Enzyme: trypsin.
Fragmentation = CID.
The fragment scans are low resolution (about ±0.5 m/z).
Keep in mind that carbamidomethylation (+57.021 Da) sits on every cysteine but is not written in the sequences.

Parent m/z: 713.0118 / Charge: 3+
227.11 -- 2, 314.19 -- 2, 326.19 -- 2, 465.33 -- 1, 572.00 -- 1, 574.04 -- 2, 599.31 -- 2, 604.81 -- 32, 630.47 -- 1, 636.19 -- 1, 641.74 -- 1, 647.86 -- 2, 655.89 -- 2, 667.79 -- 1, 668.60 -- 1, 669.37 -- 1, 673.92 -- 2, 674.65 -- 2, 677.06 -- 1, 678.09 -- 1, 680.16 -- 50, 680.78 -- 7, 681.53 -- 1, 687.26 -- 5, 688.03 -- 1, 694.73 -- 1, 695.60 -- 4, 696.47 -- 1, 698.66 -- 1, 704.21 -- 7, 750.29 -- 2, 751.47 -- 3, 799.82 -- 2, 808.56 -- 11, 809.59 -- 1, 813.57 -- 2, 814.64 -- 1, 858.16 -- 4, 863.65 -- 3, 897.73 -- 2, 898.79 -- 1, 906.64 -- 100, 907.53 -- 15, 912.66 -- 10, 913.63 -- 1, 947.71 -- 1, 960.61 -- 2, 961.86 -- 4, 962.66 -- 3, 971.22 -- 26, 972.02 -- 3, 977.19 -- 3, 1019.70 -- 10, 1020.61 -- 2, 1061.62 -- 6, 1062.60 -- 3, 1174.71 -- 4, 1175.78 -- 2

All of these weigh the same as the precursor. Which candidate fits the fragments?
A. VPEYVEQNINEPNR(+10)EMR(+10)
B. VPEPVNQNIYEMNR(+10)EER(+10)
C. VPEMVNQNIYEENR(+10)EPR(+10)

Option B. Matching the b and y ions to the spectrum gives 5 for A, 14 for B and 7 for C.

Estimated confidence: high, 99%
Peaks accounted for: 314.19 (y2) | 326.19 (b3) | 574.04 (y8++) | 604.81 (y14+++) | 680.16 (y16+++) | 687.26 (y10++) | 751.47 (y11++) | 808.56 (y12++) | 858.16 (y13++) | 906.64 (y14++) | 912.66 (b15++) | 961.86 (y15-H2O++) | 971.22 (y15++) | 977.19 (b16++) | 1019.70 (y16++)